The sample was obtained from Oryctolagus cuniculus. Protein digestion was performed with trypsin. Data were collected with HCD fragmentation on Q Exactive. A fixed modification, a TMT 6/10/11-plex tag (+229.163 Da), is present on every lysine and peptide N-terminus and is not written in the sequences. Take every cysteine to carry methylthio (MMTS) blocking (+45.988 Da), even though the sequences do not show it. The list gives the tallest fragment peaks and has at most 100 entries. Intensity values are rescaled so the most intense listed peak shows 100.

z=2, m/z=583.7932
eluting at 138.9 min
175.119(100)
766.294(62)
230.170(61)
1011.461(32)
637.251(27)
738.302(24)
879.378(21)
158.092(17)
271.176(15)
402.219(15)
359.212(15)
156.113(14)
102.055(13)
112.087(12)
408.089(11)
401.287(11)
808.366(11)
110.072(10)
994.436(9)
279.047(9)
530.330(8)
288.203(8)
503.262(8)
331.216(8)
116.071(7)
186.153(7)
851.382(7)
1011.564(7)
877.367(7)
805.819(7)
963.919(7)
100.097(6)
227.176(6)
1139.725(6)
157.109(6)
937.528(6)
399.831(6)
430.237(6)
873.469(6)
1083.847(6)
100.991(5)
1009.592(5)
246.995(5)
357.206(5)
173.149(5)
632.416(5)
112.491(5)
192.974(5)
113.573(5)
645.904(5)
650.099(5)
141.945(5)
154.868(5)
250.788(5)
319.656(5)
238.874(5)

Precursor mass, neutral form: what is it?
The expression (m/z − 1.00728) × 2 evaluates to 1165.572 Da.

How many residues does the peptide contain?
7 residues long.

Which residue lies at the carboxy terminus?
Arginine (R).

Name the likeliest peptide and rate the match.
{"ECEEIIR": 0.95}

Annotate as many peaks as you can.
y1 +R = 175.119, y2 +I = 288.203, y3 +I = 401.287, y4 +E = 530.330, y6 +CE = 808.366, b1 +E = 359.212, b3 +CE = 637.251, b4 +E = 766.294, b5 +I = 879.378, y1-H2O = 157.109, y1-NH3 = 158.092, y2-NH3 = 271.176, a1 = 331.216, a4 = 738.302, a5 = 851.382, int. II = 227.176, int. CE = 279.047, int. CEE = 408.089, imm(E) = 102.055, imm(R-NH3) = 112.087, intact tag = 230.170

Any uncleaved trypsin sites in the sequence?
Zero missed sites.

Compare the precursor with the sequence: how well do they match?
Taking 583.7910 as the calculated m/z, the error equals +3.8 ppm.

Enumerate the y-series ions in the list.
y1, y2, y3, y4 and y6.